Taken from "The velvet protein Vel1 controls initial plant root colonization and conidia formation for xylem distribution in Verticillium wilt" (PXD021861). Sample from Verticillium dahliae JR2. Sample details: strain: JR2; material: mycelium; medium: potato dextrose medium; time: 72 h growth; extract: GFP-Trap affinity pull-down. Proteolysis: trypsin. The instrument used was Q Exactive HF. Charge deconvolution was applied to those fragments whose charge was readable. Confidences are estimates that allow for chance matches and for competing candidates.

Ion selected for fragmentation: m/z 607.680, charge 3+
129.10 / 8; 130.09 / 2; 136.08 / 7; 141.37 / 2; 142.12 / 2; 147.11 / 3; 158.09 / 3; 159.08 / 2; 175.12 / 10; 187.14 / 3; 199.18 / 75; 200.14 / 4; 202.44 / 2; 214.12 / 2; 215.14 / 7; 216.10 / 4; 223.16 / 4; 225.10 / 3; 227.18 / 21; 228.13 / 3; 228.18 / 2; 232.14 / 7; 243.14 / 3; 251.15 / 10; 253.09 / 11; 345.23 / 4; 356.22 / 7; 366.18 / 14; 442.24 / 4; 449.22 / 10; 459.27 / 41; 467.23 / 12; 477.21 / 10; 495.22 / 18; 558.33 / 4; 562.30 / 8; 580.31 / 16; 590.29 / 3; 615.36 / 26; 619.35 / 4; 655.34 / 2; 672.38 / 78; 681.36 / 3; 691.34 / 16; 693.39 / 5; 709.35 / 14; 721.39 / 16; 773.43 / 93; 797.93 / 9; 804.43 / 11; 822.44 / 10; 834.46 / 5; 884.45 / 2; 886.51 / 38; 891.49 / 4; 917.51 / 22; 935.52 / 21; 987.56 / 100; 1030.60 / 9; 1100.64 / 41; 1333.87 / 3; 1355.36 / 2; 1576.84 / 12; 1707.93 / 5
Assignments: y1+ +R (175.12); y2+ +G (232.14); y3+ +L (345.23); y4+ +N (459.27); y5+ +V (558.33); y6+ +G (615.36); y7+ +G (672.38); y8+ +T (773.43); y9+ +I (886.51); y10+ +T (987.56); y11+ +L (1100.64); y12++ +H (619.35); y15++ +ELD (797.93); y16+ +I (1707.93); b2+ +II (227.18); b3+ +E (356.22); b6+ +LDH (721.39); b7+ +L (834.46); b8+ +T (935.52); y1-NH3+ (158.09); y4-NH3+ (442.24); y15-H2O+ (1576.84); b8-H2O+ (917.51); b9-H2O+ (1030.60); a2+ (199.18); a6+ (693.39); int(TG) (159.08); int(LT-CO) (187.14); int(NL-CO) (200.14); int(VN) (214.12); int(LT) (215.14); int(TGG) (216.10); int(HL-CO) (223.16); int(DH-CO) (225.10); int(NL) (228.13); int(IE) (243.14); int(HL) (251.15); int(DH) (253.09); int(LDH) (366.18); int(DHLT) (467.23); int(ELDH) (495.22); b2+ isotope (228.18)
Proposed peptides:
1) IIELDHLTITGGVNLGR (0.99)
Neutral mass: 1820.018 Da | Stretches of unproven order: L4-D5